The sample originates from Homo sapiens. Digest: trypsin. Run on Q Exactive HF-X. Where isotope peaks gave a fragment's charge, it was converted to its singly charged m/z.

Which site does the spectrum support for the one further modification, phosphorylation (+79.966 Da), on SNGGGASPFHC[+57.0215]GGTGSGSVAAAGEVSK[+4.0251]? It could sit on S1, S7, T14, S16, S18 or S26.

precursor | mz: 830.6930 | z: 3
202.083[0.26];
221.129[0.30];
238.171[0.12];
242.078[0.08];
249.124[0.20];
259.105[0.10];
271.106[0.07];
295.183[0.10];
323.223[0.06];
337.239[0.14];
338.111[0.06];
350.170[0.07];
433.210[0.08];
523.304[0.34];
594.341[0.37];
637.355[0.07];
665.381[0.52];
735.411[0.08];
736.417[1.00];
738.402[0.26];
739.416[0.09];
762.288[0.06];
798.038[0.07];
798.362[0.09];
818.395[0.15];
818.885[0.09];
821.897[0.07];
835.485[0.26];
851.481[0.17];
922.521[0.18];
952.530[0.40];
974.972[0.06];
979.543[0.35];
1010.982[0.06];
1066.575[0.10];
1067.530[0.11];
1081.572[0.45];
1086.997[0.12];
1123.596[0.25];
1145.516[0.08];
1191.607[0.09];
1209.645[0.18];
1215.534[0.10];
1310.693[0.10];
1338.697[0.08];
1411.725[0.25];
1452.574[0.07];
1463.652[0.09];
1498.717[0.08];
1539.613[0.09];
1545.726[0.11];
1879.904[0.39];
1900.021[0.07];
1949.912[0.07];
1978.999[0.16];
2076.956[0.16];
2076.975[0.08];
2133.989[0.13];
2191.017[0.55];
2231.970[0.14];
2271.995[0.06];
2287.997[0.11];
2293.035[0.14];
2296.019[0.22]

The modification sits at S7, so the peptide is SNGGGAS[+79.9663]PFHC[+57.0215]GGTGSGSVAAAGEVSK[+4.0251]. Judged by b2 at 202.083, b3 at 259.105 and y24 at 2231.970, the fit is to S7 and not to S1. Modification at S7 explains y18++ at 818.395, y17 at 1498.717 and y20 at 1879.904; modification at T14 does not. Supporting ion data: y18++ at 818.395, y13 at 1123.596 and y20 at 1879.904. Fit: S7, not S16.

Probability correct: 99%
Interpreted peaks:
202.08  b2
238.17  y2
242.08  b3-NH3
259.11  b3
337.24  y3
523.30  y5
594.34  y6
665.38  y7
736.42  y8
798.04  parent-H3PO4+++
818.40  y18++
835.49  y9
922.52  y10
974.97  y21-H3PO4++
979.54  y11
1066.58  y12
1123.60  y13
1338.70  y16
1498.72  y17
1879.90  y20
2076.98  y23-H3PO4
2133.99  y24-H3PO4
2191.02  y25-H3PO4
2231.97  y24
2272.00  y25-NH3